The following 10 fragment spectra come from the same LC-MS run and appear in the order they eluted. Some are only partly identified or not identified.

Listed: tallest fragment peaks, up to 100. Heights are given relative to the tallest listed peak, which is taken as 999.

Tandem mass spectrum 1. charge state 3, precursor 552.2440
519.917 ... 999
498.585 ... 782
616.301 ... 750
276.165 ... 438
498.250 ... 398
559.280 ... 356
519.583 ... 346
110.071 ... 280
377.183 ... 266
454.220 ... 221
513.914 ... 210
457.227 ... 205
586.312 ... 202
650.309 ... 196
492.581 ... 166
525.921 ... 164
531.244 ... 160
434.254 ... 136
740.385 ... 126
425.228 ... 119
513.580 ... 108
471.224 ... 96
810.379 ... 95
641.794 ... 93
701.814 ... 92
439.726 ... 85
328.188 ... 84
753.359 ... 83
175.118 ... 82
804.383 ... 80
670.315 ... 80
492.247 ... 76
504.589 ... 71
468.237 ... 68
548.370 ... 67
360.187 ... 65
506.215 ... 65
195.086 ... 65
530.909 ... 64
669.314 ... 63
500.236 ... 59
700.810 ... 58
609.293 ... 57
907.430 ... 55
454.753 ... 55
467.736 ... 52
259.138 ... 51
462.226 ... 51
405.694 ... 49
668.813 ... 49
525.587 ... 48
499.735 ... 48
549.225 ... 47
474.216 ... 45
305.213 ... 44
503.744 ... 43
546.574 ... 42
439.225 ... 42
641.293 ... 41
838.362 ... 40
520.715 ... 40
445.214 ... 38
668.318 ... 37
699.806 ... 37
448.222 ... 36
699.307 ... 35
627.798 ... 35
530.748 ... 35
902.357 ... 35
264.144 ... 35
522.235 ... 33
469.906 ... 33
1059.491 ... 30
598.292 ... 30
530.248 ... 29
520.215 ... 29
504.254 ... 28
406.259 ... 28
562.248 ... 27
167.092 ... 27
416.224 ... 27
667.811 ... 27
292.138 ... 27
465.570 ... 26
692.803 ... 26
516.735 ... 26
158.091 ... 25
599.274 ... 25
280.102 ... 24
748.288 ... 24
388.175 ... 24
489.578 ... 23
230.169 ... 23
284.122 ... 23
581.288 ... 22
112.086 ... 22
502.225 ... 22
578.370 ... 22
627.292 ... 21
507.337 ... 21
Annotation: {"y(1) +R": 175.118, "y(2) +T": 276.165, "y(4) +GE": 462.226, "y(5) +P": 559.280, "y(6) +G": 616.301, "y(7) +H": 753.359, "y(7)++": 377.183, "y(8) +G": 810.379, "y(8)++": 405.694, "y(9) +P": 907.430, "y(9)++": 454.220, "b(1) +[TMTpro]-E": 434.254, "b(2) +M[Oxidation]": 581.288, "b(3) +S[Phospho]": 748.288, "b(5) +PG": 902.357, "b(6)++ +H": 520.215, "y(1)-NH3": 158.091, "y(2)-NH3": 259.138, "y(6)-H2O": 598.292, "y(6)-NH3": 599.274, "y(9)-H2O++": 445.214, "y(11)-H3PO4++": 562.248, "b(3)-H3PO4": 650.309, "b(5)-H3PO4": 804.383, "b(5)-CH4SO": 838.362, "b(6)-H3PO4++": 471.224, "b(7)-H3PO4++": 499.735, "b(10)-H3PO4++": 641.293, "a(1)": 406.259, "precursor-H3PO4+++": 519.583, "precursor-CH4SO+++": 530.909, "internal-PGE": 284.122, "internal-PGH": 292.138, "immonium H": 110.071, "immonium R-NH3": 112.086, "tag ion": 305.213, "b(7)-H3PO4++ isotope": 500.236}
Sequence: [TMTpro]-EM[Oxidation]S[Phospho]PGHGPGETR
Confidence in the match: 99%
PTMs: a TMTpro tag on the N-terminus, oxidation on M2 and phosphorylation on S3 | Theoretical neutral mass: 1653.7143 Da | Precursor mass error: -2.5 ppm | Backbone bonds with an ion: 10 of 11

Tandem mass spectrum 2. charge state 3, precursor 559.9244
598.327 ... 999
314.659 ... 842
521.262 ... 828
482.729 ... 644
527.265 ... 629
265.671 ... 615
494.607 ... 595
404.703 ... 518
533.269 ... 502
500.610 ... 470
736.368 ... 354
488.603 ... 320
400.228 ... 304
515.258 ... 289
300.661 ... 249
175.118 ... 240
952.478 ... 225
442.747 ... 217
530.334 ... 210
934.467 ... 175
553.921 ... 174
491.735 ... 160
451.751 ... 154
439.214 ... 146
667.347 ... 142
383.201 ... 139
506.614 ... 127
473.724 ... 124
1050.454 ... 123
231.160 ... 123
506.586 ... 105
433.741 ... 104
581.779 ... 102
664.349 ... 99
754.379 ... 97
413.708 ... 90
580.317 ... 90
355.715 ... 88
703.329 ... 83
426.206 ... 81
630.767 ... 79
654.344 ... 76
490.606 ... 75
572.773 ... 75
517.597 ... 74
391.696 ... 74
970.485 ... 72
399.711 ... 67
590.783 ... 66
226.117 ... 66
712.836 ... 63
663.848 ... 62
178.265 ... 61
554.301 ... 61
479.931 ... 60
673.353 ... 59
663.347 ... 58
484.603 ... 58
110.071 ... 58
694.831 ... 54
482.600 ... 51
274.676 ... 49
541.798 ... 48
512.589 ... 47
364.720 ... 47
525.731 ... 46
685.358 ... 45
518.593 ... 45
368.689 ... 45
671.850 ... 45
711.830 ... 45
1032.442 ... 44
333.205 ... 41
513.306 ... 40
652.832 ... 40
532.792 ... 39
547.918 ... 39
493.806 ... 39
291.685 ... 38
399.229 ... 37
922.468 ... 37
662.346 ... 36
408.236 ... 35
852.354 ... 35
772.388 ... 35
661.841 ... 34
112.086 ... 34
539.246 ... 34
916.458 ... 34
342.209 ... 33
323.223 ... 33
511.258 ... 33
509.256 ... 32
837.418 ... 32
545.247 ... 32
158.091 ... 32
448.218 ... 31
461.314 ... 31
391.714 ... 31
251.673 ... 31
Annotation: {"y(1) +R": 175.118, "y(3) +PQ": 400.228, "y(5) +PT": 598.327, "y(6) +S": 685.358, "y(7) +S[Phospho]": 852.354, "y(9) +PT": 1050.454, "y(9)++": 525.731, "b(1) +[TMTpro]-R": 461.314, "b(1)++": 231.160, "b(2)++ +S[Phospho]": 314.659, "b(4)++ +PT": 413.708, "y(1)-NH3": 158.091, "y(3)-NH3": 383.201, "y(5)-H2O": 580.317, "y(6)-H2O": 667.347, "y(7)-H3PO4": 754.379, "y(9)-H3PO4": 952.478, "y(9)-H2O": 1032.442, "b(2)-H3PO4": 530.334, "b(2)-H3PO4++": 265.671, "b(4)-H3PO4++": 364.720, "b(4)-H2O++": 404.703, "b(5)-H3PO4++": 448.218, "b(6)-H3PO4++": 491.735, "b(8)-H3PO4++": 590.783, "b(8)-H2O++": 630.767, "precursor-H3PO4+++": 527.265, "precursor-H2O+++": 553.921, "internal-PQ": 226.117, "immonium R-NH3": 112.086}
Sequence: [TMTpro]-RS[Phospho]PTS[Phospho]SPTPQR
Confidence in the match: 50%
Competing matches: [TMTpro]-RS[Phospho]PTSS[Phospho]PTPQR [50%]
Same sequence; the site is what is uncertain.

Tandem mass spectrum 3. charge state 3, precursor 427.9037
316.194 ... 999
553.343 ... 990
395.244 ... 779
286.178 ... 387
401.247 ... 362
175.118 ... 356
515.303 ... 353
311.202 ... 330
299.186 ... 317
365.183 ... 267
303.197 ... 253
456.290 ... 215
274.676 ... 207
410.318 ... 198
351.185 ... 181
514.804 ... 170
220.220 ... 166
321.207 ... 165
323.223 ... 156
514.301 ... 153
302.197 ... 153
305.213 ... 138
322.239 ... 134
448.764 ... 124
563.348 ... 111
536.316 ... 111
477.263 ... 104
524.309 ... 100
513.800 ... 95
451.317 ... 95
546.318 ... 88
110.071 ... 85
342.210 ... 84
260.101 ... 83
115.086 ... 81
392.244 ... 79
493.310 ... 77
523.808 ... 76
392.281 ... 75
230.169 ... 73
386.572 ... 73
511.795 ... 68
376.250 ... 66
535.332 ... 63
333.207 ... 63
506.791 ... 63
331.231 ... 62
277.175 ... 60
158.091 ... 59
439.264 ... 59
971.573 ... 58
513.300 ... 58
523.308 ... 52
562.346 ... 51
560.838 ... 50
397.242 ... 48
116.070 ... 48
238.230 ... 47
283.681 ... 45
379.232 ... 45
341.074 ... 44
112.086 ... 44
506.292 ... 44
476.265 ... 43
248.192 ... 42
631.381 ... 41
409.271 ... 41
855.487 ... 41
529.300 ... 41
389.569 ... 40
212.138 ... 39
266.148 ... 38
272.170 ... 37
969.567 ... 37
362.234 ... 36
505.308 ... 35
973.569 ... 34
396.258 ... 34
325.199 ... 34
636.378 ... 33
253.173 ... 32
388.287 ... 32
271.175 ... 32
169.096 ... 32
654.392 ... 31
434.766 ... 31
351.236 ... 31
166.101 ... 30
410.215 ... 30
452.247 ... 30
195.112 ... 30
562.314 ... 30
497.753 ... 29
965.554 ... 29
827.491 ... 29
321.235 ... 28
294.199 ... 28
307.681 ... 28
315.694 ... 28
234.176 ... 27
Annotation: {"y(1) +R": 175.118, "y(4) +PAI": 456.290, "y(5) +P": 553.343, "y(5)++": 277.175, "b(1) +[TMTpro]-S": 392.244, "b(2)++ +R": 274.676, "b(3)++ +T[Phospho]": 365.183, "b(6)++ +PPA": 497.753, "y(1)-NH3": 158.091, "y(2)-NH3": 271.175, "y(3)-NH3": 342.210, "y(4)-NH3": 439.264, "y(5)-NH3": 536.316, "y(6)-H3PO4": 636.378, "b(3)-H3PO4": 631.381, "b(3)-H3PO4++": 316.194, "b(6)-H3PO4++": 448.764, "b(7)-H3PO4++": 505.308, "precursor-H3PO4+++": 395.244, "internal-PPA": 266.148, "internal-PPAI": 379.232, "immonium R-NH3": 112.086, "tag ion": 305.213}
Sequence: [TMTpro]-SRT[Phospho]PPAIR
Confidence in the match: 90%
PTMs: a TMTpro tag on the N-terminus and phosphorylation on T3 | Theoretical neutral mass: 1280.6927 Da | Precursor mass error: -2.7 ppm | Backbone bonds with an ion: 6 of 7

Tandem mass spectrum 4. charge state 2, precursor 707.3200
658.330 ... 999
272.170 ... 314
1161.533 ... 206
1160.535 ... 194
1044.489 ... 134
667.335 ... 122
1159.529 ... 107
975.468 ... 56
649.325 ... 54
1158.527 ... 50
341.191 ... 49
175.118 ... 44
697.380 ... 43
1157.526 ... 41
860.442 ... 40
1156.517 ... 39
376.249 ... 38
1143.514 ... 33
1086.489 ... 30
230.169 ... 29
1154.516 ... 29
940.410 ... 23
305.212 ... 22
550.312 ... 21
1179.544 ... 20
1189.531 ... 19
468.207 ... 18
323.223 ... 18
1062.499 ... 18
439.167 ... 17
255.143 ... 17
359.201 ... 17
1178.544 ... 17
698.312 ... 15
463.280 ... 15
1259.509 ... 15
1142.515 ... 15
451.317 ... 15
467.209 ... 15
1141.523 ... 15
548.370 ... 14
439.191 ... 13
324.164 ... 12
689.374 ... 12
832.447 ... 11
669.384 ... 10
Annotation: {"y(1) +R": 175.118, "y(2) +P": 272.170, "y(3) +S[Phospho]": 439.167, "b(1) +[TMTpro]-A": 376.249, "b(2) +S": 463.280, "b(3) +S": 550.312, "b(4) +F": 697.380, "b(5) +Y": 860.442, "b(6) +D": 975.468, "y(2)-NH3": 255.143, "y(3)-H3PO4": 341.191, "y(8)-H3PO4": 940.410, "b(7)-H3PO4": 1044.489, "a(4)": 669.384, "a(5)": 832.447, "precursor-H3PO4++": 658.330, "precursor-H2O++": 698.312, "tag ion": 305.212}
Sequence: [TMTpro]-ASSFYDS[Phospho]PR
Confidence in the match: 99%
PTMs: a TMTpro tag on the N-terminus and phosphorylation on S7 | Theoretical neutral mass: 1412.6298 Da | Precursor mass error: -3.1 ppm | Backbone bonds with an ion: 8 of 8

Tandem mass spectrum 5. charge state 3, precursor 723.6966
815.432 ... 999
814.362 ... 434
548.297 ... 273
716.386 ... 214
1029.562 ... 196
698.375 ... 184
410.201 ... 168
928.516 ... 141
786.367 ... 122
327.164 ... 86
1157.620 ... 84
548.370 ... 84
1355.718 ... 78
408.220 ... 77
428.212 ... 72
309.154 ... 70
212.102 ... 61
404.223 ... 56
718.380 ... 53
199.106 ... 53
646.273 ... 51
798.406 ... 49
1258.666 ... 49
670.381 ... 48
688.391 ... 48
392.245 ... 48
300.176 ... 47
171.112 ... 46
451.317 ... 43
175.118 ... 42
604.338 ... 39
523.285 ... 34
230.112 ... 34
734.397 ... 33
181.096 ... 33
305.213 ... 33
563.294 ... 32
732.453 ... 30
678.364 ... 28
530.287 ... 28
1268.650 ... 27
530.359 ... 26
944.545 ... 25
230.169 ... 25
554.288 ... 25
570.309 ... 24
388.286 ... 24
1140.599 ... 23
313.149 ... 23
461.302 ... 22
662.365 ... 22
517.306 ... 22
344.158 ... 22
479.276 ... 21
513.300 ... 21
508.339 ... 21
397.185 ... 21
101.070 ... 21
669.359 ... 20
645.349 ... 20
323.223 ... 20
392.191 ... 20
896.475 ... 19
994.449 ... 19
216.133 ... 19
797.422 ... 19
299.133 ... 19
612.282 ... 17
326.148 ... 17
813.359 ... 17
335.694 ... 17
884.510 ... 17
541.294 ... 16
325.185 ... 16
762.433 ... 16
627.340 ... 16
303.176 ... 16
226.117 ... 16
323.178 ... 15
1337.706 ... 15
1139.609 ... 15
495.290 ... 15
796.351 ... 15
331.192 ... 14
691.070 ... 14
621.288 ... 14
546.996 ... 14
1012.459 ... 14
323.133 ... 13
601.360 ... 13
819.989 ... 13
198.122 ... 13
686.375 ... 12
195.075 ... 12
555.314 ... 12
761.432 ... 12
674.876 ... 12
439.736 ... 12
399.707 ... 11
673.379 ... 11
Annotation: {"y(1) +R": 175.118, "y(2) +Q": 303.176, "y(3) +T": 404.223, "y(4) +I": 517.306, "y(5) +S": 604.338, "y(6) +N": 718.380, "y(7) +P": 815.432, "y(7)++": 408.220, "y(8) +L": 928.516, "y(9) +T": 1029.562, "y(10) +Q": 1157.620, "y(11) +T": 1258.666, "y(12) +P": 1355.718, "y(12)++": 678.364, "b(1) +[TMTpro]-S": 392.245, "b(2) +S": 479.276, "b(3) +S[Phospho]": 646.273, "b(5) +PA": 814.362, "b(7) +PT": 1012.459, "y(7)-H2O": 797.422, "y(7)-NH3": 798.406, "y(7)-NH3++": 399.707, "y(10)-H2O": 1139.609, "y(10)-NH3": 1140.599, "y(10)-H2O++": 570.309, "y(12)-H2O": 1337.706, "y(12)-H2O++": 669.359, "b(3)-H3PO4": 548.297, "b(4)-H3PO4": 645.349, "b(5)-H3PO4": 716.386, "b(5)-H2O": 796.351, "b(7)-H2O": 994.449, "a(5)": 786.367, "internal-PT-CO": 171.112, "internal-PT-H2O": 181.096, "internal-PT": 199.106, "internal-PN": 212.102, "internal-TQ": 230.112, "internal-PNS": 299.133, "internal-PTQ-H2O": 309.154, "internal-LPN": 325.185, "internal-PTQ": 327.164, "internal-PTQT": 428.212, "internal-PTQTL": 541.294, "immonium Q": 101.070, "tag ion": 305.213}
Sequence: [TMTpro]-SSS[Phospho]PAPTQTLPNSITQR
Confidence in the match: 98%
PTMs: a TMTpro tag on the N-terminus and phosphorylation on S3 | Theoretical neutral mass: 2168.0799 Da | Precursor mass error: -5.5 ppm | Backbone bonds with an ion: 15 of 16 | Termini: one end was not made by the enzyme

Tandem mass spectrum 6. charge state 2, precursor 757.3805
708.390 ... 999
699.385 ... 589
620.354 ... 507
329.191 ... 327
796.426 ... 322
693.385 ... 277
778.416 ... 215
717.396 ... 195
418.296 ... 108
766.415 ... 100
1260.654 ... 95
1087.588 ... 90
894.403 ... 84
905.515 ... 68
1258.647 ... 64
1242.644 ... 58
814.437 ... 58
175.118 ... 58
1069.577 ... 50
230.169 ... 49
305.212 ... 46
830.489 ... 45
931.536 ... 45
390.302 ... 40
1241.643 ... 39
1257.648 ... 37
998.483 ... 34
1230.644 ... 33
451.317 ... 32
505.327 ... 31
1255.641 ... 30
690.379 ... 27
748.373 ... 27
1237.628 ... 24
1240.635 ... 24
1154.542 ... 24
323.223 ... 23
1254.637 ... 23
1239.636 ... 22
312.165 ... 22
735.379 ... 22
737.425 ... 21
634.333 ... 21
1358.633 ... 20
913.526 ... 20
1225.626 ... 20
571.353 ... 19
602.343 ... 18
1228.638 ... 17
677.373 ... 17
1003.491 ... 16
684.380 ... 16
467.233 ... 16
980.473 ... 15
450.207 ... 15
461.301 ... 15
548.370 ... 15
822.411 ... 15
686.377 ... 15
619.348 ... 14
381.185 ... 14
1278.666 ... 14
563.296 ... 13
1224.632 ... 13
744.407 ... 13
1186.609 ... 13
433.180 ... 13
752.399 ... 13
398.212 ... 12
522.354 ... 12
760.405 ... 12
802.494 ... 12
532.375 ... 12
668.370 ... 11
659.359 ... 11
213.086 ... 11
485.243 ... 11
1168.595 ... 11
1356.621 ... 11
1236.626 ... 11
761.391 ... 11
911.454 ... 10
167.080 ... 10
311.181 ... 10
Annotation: {"y(1) +R": 175.118, "y(3) +PG": 329.191, "y(8)": 894.403, "b(1) +[TMTpro]-I": 418.296, "b(2) +S": 505.327, "b(3) +D": 620.354, "b(5) +PL": 830.489, "b(6) +T": 931.536, "y(3)-H2O": 311.181, "y(3)-NH3": 312.165, "y(4)-H3PO4": 398.212, "y(5)-H3PO4": 485.243, "y(8)-H3PO4": 796.426, "y(9)-H3PO4": 911.454, "y(10)-H3PO4": 998.483, "b(3)-H2O": 602.343, "b(6)-H2O": 913.526, "b(8)-H3PO4": 1087.588, "a(1)": 390.302, "a(5)": 802.494, "precursor-H3PO4++": 708.390, "precursor-H2O++": 748.373, "internal-DP": 213.086, "tag ion": 305.212}
Sequence: [TMTpro]-ISDPLTSS[Phospho]PGR
Confidence in the match: 95%
PTMs: a TMTpro tag on the N-terminus and phosphorylation on S8 | Theoretical neutral mass: 1512.7510 Da | Precursor mass error: -3.0 ppm | Backbone bonds with an ion: 7 of 10

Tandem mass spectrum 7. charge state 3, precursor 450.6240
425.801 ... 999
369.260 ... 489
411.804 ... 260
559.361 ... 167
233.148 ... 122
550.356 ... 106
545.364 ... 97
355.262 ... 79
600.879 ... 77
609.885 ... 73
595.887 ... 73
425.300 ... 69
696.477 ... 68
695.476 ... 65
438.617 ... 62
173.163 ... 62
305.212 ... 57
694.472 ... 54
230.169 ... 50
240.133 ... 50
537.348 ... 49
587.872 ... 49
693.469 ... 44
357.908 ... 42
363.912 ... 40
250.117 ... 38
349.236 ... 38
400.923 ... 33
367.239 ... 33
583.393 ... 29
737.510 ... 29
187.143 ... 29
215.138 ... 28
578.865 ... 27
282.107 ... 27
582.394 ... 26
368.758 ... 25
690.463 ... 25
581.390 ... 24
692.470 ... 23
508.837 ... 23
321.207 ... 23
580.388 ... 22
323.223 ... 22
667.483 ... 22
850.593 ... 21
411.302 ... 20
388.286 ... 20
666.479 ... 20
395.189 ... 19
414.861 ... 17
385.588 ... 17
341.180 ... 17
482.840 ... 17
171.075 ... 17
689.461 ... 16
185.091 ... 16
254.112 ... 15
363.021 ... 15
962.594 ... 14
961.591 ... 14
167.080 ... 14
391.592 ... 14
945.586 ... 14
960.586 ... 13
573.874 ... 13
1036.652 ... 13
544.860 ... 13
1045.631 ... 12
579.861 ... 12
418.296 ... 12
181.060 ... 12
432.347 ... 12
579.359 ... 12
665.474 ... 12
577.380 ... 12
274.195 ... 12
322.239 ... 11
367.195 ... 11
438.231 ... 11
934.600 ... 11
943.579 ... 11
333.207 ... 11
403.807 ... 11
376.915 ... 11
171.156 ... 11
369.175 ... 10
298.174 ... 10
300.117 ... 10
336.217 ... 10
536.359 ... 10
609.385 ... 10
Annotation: {"y(2) +TL": 233.148, "b(1) +[TMTpro]-K[TMTpro]": 737.510, "b(1)++": 369.260, "b(2) +L": 850.593, "b(2)++": 425.801, "b(4)++ +PS[Dehydrated]": 508.837, "b(5)++ +T": 559.361, "b(6)++ +T": 609.885, "y(2)-H2O": 215.138, "b(5)-H2O++": 550.356, "b(6)-H2O++": 600.879, "internal-PS[Dehydrated]": 167.080, "internal-S[Dehydrated]T": 171.075, "internal-PS[Dehydrated]TT": 369.175, "tag ion": 305.212}
Sequence: [TMTpro]-K[TMTpro]LPS[Dehydrated]TTL
Confidence in the match: 60%
Competing matches: [TMTpro]-K[TMTpro]LPST[Dehydrated]TL [30%]
Same sequence; the site is what is uncertain.

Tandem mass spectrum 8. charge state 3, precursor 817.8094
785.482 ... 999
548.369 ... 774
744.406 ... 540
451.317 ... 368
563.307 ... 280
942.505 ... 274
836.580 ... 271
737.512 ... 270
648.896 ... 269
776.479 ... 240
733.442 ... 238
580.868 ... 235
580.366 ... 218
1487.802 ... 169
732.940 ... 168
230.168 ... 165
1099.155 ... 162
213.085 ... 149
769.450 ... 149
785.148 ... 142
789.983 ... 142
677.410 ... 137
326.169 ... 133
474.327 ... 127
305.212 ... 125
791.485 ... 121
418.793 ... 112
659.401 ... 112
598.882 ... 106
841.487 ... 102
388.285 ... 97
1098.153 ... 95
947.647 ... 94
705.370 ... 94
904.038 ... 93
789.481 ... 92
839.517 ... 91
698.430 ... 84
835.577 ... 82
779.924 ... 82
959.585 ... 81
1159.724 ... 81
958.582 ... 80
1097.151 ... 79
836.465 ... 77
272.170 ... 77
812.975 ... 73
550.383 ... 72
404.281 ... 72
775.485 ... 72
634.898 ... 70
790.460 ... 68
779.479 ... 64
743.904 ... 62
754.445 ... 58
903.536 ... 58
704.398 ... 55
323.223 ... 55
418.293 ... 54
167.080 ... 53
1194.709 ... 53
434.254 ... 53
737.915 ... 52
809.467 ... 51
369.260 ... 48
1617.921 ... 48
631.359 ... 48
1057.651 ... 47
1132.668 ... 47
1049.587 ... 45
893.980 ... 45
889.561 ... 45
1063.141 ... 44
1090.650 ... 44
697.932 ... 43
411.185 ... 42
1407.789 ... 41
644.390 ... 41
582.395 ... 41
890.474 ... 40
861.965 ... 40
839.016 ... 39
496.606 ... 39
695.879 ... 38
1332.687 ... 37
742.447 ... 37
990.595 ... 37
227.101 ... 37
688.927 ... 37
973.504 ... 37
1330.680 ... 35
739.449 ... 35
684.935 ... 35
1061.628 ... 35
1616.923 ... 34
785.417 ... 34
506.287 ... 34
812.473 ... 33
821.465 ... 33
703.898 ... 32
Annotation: {"y(1) +K[TMTpro]": 451.317, "y(2) +P": 548.369, "y(3) +E": 677.410, "y(4) +V": 776.479, "y(5) +I": 889.561, "b(1) +[TMTpro]-K[TMTpro]": 737.512, "b(1)++": 369.260, "b(3) +PL": 947.647, "b(3)++": 474.327, "b(5) +PD": 1159.724, "b(5)++": 580.366, "b(6)++ +H": 648.896, "b(7)++ +V": 698.430, "y(3)-H2O": 659.401, "y(6)-H3PO4": 958.582, "y(7)-H3PO4": 1057.651, "y(8)-H3PO4": 1194.709, "y(10)-H3PO4++": 703.898, "y(12)-H3PO4": 1616.923, "b(8)-H3PO4++": 732.940, "b(9)-H3PO4++": 789.481, "b(10)-H3PO4++": 839.016, "b(11)-H3PO4++": 903.536, "precursor-H3PO4+++": 785.148, "internal-LPD": 326.169, "tag ion": 305.212, "b(5)++ isotope": 580.868, "y(10)-H3PO4++ isotope": 704.398, "b(8)-H3PO4++ isotope": 733.442, "b(9)-H3PO4++ isotope": 789.983, "b(11)-H3PO4++ isotope": 904.038, "y(6)-H3PO4 isotope": 959.585, "y(12)-H3PO4 isotope": 1617.921}
Sequence: [TMTpro]-K[TMTpro]PLPDHVS[Phospho]IVEPK[TMTpro]
Confidence in the match: 99%
PTMs: a TMTpro tag on the N-terminus, a TMTpro tag on K1, phosphorylation on S8 and a TMTpro tag on K13 | Theoretical neutral mass: 2450.4120 Da | Precursor mass error: -2.3 ppm | Backbone bonds with an ion: 10 of 12

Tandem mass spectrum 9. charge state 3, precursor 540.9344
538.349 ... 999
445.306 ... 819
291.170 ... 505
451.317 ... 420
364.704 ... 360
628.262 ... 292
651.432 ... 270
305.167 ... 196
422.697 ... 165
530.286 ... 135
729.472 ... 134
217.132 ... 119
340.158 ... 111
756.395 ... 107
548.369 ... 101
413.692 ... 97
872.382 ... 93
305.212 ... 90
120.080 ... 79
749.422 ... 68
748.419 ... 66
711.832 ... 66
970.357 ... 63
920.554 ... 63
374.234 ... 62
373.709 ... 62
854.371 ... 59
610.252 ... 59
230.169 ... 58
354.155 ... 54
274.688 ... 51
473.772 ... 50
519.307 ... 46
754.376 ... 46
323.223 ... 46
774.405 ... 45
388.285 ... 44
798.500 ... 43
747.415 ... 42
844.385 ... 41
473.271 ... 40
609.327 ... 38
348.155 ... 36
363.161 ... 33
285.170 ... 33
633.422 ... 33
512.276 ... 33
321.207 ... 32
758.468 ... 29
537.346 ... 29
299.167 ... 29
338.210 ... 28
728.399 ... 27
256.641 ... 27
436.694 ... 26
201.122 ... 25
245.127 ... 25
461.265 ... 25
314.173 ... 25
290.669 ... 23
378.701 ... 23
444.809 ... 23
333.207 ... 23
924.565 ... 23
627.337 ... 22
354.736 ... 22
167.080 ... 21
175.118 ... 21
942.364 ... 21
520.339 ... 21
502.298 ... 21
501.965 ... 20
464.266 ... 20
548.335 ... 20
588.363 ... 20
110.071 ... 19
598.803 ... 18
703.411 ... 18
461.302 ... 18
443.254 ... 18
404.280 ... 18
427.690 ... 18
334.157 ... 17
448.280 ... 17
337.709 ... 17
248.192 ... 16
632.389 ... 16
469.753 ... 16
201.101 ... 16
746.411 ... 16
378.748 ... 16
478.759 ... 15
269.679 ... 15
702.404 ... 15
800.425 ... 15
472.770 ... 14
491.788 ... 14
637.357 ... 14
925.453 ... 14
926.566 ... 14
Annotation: {"y(1) +K[TMTpro]": 451.317, "y(2) +S": 538.349, "y(2)++": 269.679, "y(3) +L": 651.432, "y(4) +F": 798.500, "y(5)++ +P": 448.280, "b(5)": 970.357, "y(2)-H2O": 520.339, "y(3)-H2O": 633.422, "b(2)-H3PO4": 461.265, "b(3)-H3PO4": 628.262, "b(5)-H3PO4": 872.382, "a(5)": 942.364, "immonium F": 120.080, "tag ion": 305.212}
Sequence: [TMTpro]-S[Phospho]SS[Phospho]PFLSK[TMTpro]
Confidence in the match: 55%
Competing matches: [TMTpro]-SS[Phospho]S[Phospho]PFLSK[TMTpro] [40%]
Same sequence; the site is what is uncertain.

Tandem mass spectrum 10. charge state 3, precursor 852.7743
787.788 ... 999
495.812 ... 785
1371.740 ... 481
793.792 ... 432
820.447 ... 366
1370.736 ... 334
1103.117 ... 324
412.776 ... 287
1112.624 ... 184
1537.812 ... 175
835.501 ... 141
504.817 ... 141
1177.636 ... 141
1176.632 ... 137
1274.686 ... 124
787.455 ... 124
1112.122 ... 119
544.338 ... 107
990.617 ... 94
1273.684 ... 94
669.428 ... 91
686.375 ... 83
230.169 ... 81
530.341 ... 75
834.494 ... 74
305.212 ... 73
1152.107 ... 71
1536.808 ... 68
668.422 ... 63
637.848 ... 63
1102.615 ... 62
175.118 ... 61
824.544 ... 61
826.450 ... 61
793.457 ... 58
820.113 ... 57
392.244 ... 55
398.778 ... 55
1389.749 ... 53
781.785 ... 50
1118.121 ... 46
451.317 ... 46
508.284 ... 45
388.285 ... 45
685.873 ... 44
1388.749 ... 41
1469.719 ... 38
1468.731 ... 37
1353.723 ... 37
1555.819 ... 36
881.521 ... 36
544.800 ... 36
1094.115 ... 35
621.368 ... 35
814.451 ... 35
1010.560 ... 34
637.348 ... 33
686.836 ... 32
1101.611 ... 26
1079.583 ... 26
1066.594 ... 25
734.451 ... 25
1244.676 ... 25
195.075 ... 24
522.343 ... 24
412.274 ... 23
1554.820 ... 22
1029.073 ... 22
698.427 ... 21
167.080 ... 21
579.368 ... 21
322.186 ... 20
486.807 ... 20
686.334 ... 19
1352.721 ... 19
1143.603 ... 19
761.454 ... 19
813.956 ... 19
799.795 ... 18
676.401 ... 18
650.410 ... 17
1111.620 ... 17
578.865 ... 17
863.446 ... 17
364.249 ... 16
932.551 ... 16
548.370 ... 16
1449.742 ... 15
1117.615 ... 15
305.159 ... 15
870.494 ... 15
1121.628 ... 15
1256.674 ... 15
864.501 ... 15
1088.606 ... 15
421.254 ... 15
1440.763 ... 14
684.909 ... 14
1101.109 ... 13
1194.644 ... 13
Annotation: {"y(1) +R": 175.118, "y(2) +F": 322.186, "y(3) +V": 421.254, "y(4) +S": 508.284, "y(5) +L": 621.368, "y(6) +L": 734.451, "y(7) +F": 881.521, "y(8) +E": 1010.560, "y(11)++ +PPS[Phospho]": 686.334, "b(1) +[TMTpro]-S": 392.244, "b(2) +K[TMTpro]": 824.544, "b(2)++": 412.776, "b(4)++ +PS[Phospho]": 544.800, "y(2)-NH3": 305.159, "y(7)-NH3": 864.501, "y(9)-H3PO4": 1079.583, "y(10)-H3PO4": 1176.632, "y(11)-H3PO4": 1273.684, "y(11)-H3PO4++": 637.348, "y(12)-H3PO4": 1370.736, "y(12)-H3PO4++": 685.873, "b(4)-H3PO4": 990.617, "b(4)-H3PO4++": 495.812, "b(5)-H3PO4++": 544.338, "a(1)": 364.249, "precursor-H3PO4+++": 820.113, "tag ion": 305.212, "y(11)++ isotope": 686.836, "y(10)-H3PO4 isotope": 1177.636, "y(11)-H3PO4 isotope": 1274.686, "y(12)-H3PO4 isotope": 1371.740}
Sequence: [TMTpro]-SK[TMTpro]PS[Phospho]PPPS[Phospho]EFLLSVFR
Confidence in the match: 99%
PTMs: a TMTpro tag on the N-terminus, a TMTpro tag on K2, phosphorylation on S4 and phosphorylation on S8 | Theoretical neutral mass: 2555.3087 Da | Precursor mass error: -3.0 ppm | Backbone bonds with an ion: 12 of 15

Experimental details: Phosphoproteomics runs (pSer/pThr/pTyr) of TMT-labelled multiplexed samples, acquired in several TMT batches, each fractionated before LC-MS. TMT-labelled peptides enriched for phosphopeptides (pS/pT/pY), fractionated, analysed by LC-MS with a 180 min gradient. Sample details: fraction: 6. Proteins were digested with trypsin. Fragmentation method: HCD.